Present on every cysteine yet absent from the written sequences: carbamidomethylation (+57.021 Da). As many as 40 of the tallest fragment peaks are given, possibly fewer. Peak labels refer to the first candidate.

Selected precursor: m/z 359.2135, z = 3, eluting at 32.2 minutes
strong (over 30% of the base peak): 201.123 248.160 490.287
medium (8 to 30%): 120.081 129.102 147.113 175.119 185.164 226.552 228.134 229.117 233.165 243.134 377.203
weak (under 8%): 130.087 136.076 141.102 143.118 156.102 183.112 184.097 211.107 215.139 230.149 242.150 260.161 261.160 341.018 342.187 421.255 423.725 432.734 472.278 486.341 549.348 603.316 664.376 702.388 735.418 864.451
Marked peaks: 175.119 = y1 +R | 603.316 = y5 | 702.388 = y6 +V | 261.160 = b2 +LF | 233.165 = a2 | 120.081 = immonium F
First choice: LFIVNGEKR
Conf.: probable, 90%
Other candidates: none found
Elemental formula: C49H82N14O13
Calculated monoisotopic mass: 1074.6186 Da
Intensity explained: 12%
Bond coverage: 4 of 8
Probable co-eluting peptide: IVEADKFVR/3 at m/z 359.54, with 421.255 = y3 | 549.348 = y4 | 664.376 = y5 | 735.418 = y6

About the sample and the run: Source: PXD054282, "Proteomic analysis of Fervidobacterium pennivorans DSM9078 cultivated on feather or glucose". Sampled organism(s): Fervidobacterium pennivorans DSM 9078. Digestion: trypsin. The peptides were measured on Orbitrap Exploris 480.